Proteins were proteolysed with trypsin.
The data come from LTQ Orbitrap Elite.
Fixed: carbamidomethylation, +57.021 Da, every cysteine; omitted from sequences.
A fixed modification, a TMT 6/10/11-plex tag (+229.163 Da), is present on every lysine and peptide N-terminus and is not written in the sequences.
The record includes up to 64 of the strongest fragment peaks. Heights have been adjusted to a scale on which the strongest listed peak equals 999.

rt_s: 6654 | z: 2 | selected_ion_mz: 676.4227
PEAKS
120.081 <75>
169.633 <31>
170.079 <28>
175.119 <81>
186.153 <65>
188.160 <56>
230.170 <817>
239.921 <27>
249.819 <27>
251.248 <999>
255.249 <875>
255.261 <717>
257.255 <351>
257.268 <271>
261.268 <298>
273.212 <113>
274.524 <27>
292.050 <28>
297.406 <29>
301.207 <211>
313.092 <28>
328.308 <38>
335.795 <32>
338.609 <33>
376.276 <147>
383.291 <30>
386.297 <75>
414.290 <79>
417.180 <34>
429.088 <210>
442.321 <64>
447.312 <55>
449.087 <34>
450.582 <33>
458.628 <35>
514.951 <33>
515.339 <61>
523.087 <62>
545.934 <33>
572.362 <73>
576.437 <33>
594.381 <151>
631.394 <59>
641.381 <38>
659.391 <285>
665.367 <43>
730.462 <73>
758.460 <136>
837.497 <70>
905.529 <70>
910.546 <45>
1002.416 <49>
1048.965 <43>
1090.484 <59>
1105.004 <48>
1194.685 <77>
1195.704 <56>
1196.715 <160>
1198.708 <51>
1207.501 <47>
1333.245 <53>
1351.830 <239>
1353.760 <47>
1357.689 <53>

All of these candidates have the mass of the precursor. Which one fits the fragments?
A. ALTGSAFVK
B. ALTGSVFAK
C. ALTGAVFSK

B.

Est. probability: 0.99
Peak annotations:
120.081	immonium F
230.170	cleaved tag
273.212	a1
301.207	b1
376.276	y1
386.297	a2
414.290	b2
447.312	y2
515.339	b3
572.362	b4
594.381	y3
631.394	a5
641.381	b5-H2O
659.391	b5
730.462	a6
758.460	b6
837.497	y6
905.529	b7
1351.830	parent